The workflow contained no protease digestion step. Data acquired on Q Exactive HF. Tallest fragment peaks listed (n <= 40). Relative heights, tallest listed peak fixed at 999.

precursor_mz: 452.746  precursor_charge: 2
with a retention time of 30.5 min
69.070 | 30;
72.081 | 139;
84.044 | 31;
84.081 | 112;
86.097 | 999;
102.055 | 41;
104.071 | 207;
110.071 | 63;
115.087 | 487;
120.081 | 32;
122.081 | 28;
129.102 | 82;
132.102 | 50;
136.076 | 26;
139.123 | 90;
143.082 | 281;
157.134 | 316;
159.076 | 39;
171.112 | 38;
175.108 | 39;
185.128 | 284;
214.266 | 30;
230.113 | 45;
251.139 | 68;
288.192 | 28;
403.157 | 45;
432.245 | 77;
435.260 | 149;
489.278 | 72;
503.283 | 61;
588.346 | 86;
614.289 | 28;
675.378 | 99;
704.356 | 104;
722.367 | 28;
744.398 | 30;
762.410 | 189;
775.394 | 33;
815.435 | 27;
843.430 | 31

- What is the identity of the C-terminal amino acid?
  Leucine or isoleucine (L/I).

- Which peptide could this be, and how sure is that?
  AASSVRSNL, 99%

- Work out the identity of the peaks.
  72.08 [imm. V], 86.10 [imm. L/I], 115.09 [a2], 132.10 [y1], 143.08 [b2], 159.08 [int(AS)], 230.11 [b3], 489.28 [y4], 588.35 [y5], 675.38 [y6], 744.40 [y7-18], 762.41 [y7], 815.44 [y8-18]

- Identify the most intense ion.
  What appears at m/z 86.097 is imm. L/I, namely the immonium ion of leucine or isoleucine.

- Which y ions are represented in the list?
  y1, y4, y5, y6 and y7.

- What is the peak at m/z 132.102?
  m/z 132.102 represents y1, namely the last residue (L), charge 1+.